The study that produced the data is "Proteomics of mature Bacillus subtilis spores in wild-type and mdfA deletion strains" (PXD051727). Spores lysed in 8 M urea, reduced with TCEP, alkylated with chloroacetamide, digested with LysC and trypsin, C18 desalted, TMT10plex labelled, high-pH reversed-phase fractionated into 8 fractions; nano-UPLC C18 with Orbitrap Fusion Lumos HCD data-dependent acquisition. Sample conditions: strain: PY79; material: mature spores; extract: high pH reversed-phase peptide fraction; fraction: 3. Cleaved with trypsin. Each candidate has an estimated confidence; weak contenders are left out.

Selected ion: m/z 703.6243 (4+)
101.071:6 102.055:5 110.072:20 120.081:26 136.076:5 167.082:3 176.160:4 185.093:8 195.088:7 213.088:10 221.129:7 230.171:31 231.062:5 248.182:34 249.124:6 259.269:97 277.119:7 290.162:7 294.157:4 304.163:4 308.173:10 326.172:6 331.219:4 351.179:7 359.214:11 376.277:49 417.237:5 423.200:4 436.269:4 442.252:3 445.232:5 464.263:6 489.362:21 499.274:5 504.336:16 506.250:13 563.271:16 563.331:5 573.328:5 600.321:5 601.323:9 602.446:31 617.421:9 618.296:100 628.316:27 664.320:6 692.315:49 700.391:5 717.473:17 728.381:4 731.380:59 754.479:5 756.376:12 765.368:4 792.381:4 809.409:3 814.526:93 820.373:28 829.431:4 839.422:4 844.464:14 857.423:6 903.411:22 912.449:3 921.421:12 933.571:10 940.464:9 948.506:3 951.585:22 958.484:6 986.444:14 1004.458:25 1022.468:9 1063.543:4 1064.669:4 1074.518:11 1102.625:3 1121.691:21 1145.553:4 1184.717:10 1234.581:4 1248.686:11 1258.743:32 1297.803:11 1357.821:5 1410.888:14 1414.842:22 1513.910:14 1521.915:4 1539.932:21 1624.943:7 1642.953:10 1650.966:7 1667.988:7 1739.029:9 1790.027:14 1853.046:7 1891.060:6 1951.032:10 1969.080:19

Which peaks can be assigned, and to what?
imm. Q (101.071), imm. E (102.055), imm. H (110.072), imm. F (120.081), internal PD-CO (185.093), internal HG (195.088), internal PD (213.088), internal TF-CO (221.129), tag ion (230.171), internal TF (249.124), internal FE (277.119), internal GVH (294.157), internal HGL (308.173), internal PDL (326.172), a1 (331.219), internal GVHG (351.179), b1 (359.214), y1 (376.277), b2-CH4SO (442.252), internal HGLH (445.232), y2 (489.362), b3-CH4SO (499.274), b2 (506.250), b3 (563.271), y3 (602.446), b4-CH4SO (628.316), a4 (664.320), b4 (692.315), y4 (717.473), b5-CH4SO (756.376), a5 (792.381), y5 (814.526), b5 (820.373), b6-CH4SO (857.423), b6-H2O (903.411), b6 (921.421), y6-H2O (933.571), y6 (951.585), b7-H2O (1004.458), b7 (1022.468), y7 (1064.669), y8 (1121.691), b9-CH4SO (1234.581), y9 (1258.743), y10 (1357.821), y11 (1414.842), y12 (1513.910), y13-H2O (1624.943), y13 (1642.953), y14 (1790.027), y15 (1891.060)

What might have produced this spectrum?
(+229.16)-EM(+15.99)GEQTTFEVGVHGLHPDLIK(+229.16) 0.99

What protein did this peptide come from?
Ribonuclease Y (rny, O31774), residues 301 to 321.

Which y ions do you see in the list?
y1, y2, y3, y4, y5, y6, y7, y8, y9, y10, y11, y12, y13, y14 and y15.

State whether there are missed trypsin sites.
No missed sites.